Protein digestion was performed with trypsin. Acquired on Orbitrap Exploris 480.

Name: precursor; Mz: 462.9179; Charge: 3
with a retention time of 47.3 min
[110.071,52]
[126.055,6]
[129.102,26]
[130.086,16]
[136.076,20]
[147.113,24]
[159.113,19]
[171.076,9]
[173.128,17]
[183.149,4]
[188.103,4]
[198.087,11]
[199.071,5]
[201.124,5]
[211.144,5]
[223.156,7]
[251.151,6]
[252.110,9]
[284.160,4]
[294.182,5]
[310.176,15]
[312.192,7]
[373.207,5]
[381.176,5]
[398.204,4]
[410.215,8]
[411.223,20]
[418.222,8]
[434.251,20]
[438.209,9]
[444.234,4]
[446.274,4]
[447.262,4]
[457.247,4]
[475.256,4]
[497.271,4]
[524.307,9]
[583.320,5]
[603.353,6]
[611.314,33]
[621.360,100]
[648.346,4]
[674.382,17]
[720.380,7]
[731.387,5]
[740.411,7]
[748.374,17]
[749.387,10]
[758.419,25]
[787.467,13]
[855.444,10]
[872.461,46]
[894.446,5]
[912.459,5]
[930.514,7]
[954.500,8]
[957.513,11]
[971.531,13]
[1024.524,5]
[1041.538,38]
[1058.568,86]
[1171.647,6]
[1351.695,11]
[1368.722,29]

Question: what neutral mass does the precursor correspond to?
1385.732 Da, found by subtracting 1.00728 from the m/z and multiplying the difference by 3.

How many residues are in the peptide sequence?
Number of residues: 12.

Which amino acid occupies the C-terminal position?
K, that is, lysine.

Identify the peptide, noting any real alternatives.
QSISVNHPLTYK
P(correct): 99%

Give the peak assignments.
110.071,immonium H
129.102,y1-H2O
130.086,y1-NH3
136.076,immonium Y
147.113,y1
173.128,internal SI-CO
183.149,internal PL-CO
188.103,a2
198.087,b2-H2O
199.071,b2-NH3
201.124,internal SI
211.144,internal PL
252.110,internal NH
294.182,internal PLT-H2O
310.176,y2
312.192,internal PLT
398.204,b4-H2O
411.223,y3
438.209,internal SVNH
457.247,precursor-NH3+++
475.256,internal PLTY
497.271,b5-H2O
524.307,y4
603.353,y5-H2O
611.314,b6-H2O
621.360,y5
740.411,y6-H2O
748.374,b7-H2O
758.419,y6
855.444,y7-NH3
872.461,y7
954.500,y8-NH3
971.531,y8
1041.538,y9-NH3
1058.568,y9
1171.647,y10

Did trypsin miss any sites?
Count: 0.

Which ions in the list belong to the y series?
y1, y2, y3, y4, y5, y6, y7, y8, y9 and y10.

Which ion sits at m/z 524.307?
m/z 524.307 is identified as y4, representing the last 4 residues (LTYK), charge 1+.

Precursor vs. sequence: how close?
The error is +1.1 ppm relative to the theoretical m/z of 462.9174.